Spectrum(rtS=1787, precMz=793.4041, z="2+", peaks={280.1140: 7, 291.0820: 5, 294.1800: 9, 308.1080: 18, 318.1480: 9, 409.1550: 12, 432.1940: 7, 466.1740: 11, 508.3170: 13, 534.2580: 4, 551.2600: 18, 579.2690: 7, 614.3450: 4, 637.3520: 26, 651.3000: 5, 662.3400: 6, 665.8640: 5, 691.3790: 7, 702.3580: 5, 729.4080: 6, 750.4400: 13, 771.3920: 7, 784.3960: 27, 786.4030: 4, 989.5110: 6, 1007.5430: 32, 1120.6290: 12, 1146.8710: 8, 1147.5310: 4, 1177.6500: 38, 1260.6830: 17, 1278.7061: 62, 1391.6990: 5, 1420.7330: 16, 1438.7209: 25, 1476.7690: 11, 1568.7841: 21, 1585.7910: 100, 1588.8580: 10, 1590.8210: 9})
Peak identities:
y2	294.1800
y4	508.3170
y5	637.3520
y6	750.4400
y8	1007.5430
y9	1120.6290
y10	1177.6500
y11	1278.7061
y12	1438.7209
b2	308.1080
b3	409.1550
b4	466.1740
b5	579.2690
y8-H2O	989.5110
y11-H2O	1260.6830
y12-H2O	1420.7330
a2	280.1140
p-H2O++	784.3960
p	1585.7910
internal C(+57.02)TGL	432.1940
Sequence: FC(+57.02)TGLT(+27.99)QIETLFK
How sure: strong
Mods: carbamidomethylation on C2 and formylation on T6 | Calculated mass: 1584.7858 Da | Bonds covered: 9 of 12 | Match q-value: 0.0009 | Source protein: Creatine kinase B-type (Ckb, Q04447) | Organism: Mus musculus

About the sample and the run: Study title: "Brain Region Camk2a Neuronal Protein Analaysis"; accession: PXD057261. Taxonomy: Mus musculus. Sample conditions: extract: BONCAT-labelled protein enrichment (DBCO beads). Digestion protease: trypsin. The mass spectrometer used for acquisition was timsTOF Pro.